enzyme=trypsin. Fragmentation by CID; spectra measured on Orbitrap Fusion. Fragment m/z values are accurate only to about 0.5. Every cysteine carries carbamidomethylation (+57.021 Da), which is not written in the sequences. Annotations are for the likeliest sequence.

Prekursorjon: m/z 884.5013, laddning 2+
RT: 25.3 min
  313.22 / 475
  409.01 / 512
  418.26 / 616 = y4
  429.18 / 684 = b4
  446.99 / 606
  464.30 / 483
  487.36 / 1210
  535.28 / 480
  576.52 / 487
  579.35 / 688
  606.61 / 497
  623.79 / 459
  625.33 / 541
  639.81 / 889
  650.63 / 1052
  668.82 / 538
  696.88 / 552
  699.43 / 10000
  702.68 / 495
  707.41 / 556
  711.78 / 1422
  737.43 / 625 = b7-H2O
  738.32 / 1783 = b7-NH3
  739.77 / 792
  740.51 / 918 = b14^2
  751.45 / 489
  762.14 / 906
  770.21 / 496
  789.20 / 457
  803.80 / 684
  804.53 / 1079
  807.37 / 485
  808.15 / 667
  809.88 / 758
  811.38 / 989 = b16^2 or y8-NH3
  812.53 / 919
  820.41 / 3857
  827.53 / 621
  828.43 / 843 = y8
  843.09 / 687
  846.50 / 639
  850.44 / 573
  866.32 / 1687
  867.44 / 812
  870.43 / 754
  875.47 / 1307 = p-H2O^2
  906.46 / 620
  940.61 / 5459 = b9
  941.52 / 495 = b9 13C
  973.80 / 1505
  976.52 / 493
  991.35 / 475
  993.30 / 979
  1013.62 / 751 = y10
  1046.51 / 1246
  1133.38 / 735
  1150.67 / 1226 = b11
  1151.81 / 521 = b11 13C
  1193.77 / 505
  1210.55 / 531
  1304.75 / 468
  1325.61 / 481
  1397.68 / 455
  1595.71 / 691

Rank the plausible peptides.
#1 TGRNPQTGKPISIEAAK - 0.99

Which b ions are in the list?
b4, b9, b11 and b14.

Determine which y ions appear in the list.
y4, y8 and y10.

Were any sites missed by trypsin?
1 left uncut: after R3.

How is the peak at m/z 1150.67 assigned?
m/z 1150.67 is due to b11, that is, the first 11 residues (TGRNPQTGKPI), charge 1+.